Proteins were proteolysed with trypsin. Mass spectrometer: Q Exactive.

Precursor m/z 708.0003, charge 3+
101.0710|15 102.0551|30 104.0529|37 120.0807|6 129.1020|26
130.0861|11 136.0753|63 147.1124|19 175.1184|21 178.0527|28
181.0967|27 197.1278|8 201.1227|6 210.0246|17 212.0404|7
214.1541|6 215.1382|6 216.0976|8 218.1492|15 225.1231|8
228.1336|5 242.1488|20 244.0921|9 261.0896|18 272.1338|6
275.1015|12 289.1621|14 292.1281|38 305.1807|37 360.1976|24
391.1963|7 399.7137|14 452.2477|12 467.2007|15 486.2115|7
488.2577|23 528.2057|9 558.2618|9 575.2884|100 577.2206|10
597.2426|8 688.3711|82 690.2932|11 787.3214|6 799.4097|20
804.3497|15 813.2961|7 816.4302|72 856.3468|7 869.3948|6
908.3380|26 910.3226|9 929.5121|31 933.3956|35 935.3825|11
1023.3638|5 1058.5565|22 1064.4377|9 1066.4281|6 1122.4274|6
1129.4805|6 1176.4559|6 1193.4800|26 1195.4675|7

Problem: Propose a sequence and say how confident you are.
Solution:
1) KM(ox)EGDLNEMEIQLSQANR	high

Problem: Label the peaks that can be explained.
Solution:
  575.2884 y5
  688.3711 y6
  816.4302 y7
  104.0529 immonium M
  933.3956 b8
  929.5121 y8
  102.0551 immonium E
  1193.4800 b10
  360.1976 y3
  488.2577 y4
  1058.5565 y9
  175.1184 y1
  799.4097 y7-NH3
  242.1488 int IQ
  261.0896 int EM
  101.0710 immonium Q
  804.3497 b7
  467.2007 b8 2+
  399.7137 y7-H2O 2+
  289.1621 y2
  558.2618 y5-NH3
  1064.4377 b9
  244.0921 int NE
  597.2426 b10 2+
  216.0976 int SQ
  272.1338 y2-NH3
  1176.4559 b10-NH3
  787.3214 b7-NH3
  214.1541 int IQ-CO
  869.3948 b8-CH4SO
  201.1227 int LS
  1129.4805 b10-CH4SO
  228.1336 int LN

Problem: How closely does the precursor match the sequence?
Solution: The calculated m/z comes out at 708.0016, for an error of -1.9 ppm.

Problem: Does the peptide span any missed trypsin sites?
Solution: Yes: after K1 (1 in all).

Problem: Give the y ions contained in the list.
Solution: y1, y2, y3, y4, y5, y6, y7, y8 and y9.